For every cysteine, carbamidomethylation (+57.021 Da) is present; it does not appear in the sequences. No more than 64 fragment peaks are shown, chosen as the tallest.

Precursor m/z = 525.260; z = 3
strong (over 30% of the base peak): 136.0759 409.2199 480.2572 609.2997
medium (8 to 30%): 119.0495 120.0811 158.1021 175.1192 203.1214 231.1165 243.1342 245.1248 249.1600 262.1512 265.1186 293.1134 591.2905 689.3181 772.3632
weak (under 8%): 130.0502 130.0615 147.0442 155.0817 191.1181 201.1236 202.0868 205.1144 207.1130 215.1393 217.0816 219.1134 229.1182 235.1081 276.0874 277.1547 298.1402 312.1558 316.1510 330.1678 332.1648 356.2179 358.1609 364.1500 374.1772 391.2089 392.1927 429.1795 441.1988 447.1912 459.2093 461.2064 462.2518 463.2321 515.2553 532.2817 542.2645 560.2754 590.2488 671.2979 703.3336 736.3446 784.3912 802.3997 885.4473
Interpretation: MVTDLELYEAFSR 99%
PTMs: none | Share of listed intensity explained: 90% | Bonds covered: 11 of 12 | Organism: Homo sapiens | Order taken from the database: M1-V2
Annotated peaks: imm. Y (136.0759) | y4+ (480.2572) | y5+ (609.2997) | y3+ (409.2199) | a2+ (203.1214) | y6+ (772.3632) | y2+ (262.1512) | y1+ (175.1192) | imm. F (120.0811) | y5-H2O+ (591.2905) | internal YE (293.1134) | internal YE-CO (265.1186) | y2-NH3+ (245.1248) | internal LE (243.1342) | b2+ (231.1165) | internal LY-CO (249.1600) | b6+ (689.3181) | internal TDL (330.1678) | internal VT (201.1236) | b4+ (447.1912) | internal TD (217.0816) | y7+ (885.4473) | internal DLE (358.1609) | y3-NH3+ (392.1927) | internal TDLE (459.2093) | b5+ (560.2754) | internal DL (229.1182) | internal AF-CO (191.1181) | internal LEL (356.2179) | internal LE-CO (215.1393) | internal VTD (316.1510) | y4-NH3+ (463.2321) | internal YEA (364.1500) | b7+ (802.3997) | internal LY (277.1547) | internal VTD-H2O (298.1402) | y3-H2O+ (391.2089) | b3+ (332.1648) | b5-H2O+ (542.2645) | b4-H2O+ (429.1795) | internal FS (235.1081) | internal TDL-H2O (312.1558) | a5+ (532.2817) | y3++ (205.1144) | b7-H2O+ (784.3912) | internal AF (219.1134) | internal FS-CO (207.1130)

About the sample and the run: Organism: Homo sapiens. Fragment ions were generated by HCD.